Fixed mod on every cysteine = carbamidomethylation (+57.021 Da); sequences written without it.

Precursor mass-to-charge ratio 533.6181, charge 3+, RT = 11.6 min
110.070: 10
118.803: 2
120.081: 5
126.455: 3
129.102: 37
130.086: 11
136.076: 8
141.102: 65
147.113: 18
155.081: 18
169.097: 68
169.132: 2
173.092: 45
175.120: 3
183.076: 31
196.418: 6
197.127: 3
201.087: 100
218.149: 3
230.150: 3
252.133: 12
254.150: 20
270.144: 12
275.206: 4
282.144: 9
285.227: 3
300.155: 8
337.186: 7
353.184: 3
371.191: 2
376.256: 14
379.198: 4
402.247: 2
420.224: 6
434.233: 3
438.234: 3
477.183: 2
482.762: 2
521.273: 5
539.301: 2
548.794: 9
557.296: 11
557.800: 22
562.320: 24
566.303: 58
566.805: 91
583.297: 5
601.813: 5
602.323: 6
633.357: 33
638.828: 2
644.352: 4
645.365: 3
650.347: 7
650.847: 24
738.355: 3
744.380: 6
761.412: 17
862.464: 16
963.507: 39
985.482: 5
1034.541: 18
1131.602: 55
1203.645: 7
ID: EAVPAPATTQAGETKK (confidence 99%)
Molecular formula: C68H115N19O25
Monoisotopic mass: 1597.8312 Da
Mass error: +0.8 ppm
Explained intensity: 72%
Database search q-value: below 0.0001
Precursor neutral mass: 1597.832 Da
What each peak is:
y1-H2O	129.102
y1-NH3	130.086
int PA-CO	141.102
y1	147.113
int PA	169.097
int VP-CO	169.132
a2	173.092
b2-H2O	183.076
int VP	197.127
b2	201.087
int TK	230.150
int PAT-H2O	252.133
int PAT	270.144
y2	275.206
b3-H2O	282.144
b3	300.155
int PAPA	337.186
int PATT	371.191
y3	376.256
b4-H2O	379.198
int PAPAT	438.234
y11-H2O++	557.296
y5	562.320
y11++	566.303
y12++	601.813
y6	633.357
y13++	650.347
y7-NH3	744.380
y7	761.412
y8	862.464
y9	963.507
y10	1034.541
y11	1131.602

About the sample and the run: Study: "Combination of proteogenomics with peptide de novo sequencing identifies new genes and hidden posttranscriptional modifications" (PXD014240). This sample is of Sordaria macrospora origin. Sample conditions: strain: R19027 (wild type); genotype: wild type; genome: PRJNA391581; material: mycelium; time: 7 days; medium: BMM liquid medium; method: trypsin digestion, pH 8. The digestion used trypsin.